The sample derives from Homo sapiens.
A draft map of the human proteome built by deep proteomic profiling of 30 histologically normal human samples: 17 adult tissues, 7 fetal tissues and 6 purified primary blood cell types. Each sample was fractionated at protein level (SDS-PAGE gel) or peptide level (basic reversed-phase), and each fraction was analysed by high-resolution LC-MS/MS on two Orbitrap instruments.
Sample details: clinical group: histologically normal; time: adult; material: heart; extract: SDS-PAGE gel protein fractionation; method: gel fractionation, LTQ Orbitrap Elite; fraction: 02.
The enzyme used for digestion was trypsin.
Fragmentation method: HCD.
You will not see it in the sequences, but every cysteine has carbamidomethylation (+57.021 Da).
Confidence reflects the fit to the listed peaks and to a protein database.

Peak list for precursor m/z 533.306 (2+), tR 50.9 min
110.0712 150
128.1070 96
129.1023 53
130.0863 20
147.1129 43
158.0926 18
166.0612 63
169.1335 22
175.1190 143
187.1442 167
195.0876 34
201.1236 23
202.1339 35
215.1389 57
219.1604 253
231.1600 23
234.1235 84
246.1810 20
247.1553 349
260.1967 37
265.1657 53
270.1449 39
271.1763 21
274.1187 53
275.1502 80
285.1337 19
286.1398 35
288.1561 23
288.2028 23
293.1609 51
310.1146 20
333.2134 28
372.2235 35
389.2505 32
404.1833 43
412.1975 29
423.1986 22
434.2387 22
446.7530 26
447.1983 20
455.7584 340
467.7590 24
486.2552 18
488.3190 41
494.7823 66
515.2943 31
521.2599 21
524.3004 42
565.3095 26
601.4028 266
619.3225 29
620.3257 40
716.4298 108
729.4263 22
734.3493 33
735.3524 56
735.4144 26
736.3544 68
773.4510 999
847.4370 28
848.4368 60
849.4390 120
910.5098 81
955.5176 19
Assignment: (ac)-LHGDLVTIR (almost certain)
Modified residues: acetylation on the N-terminus | Theoretical neutral mass: 1064.5978 Da | Share of listed intensity explained: 61% | Source protein: Titin (TTN, Q8WZ42) | Location: 29979-29987
Labelled peaks:
773.4510  y7+
455.7584  y8++
601.4028  y5+
187.1442  int TI-CO
110.0712  imm. H
175.1190  y1+
716.4298  y6+
128.1070  a1+
910.5098  y8+
275.1502  b2-H2O+
215.1389  int TI
265.1657  a2+
293.1609  b2+
524.3004  prec-H2O++
488.3190  y4+
372.2235  y3-NH3+
286.1398  int GDL
195.0876  int HG
389.2505  y3+
446.7530  y8-H2O++
201.1236  int VT
288.2028  y2+
423.1986  int HGDL
271.1763  y2-NH3+
310.1146  int HGD
447.1983  b4-H2O+
158.0926  y1-NH3+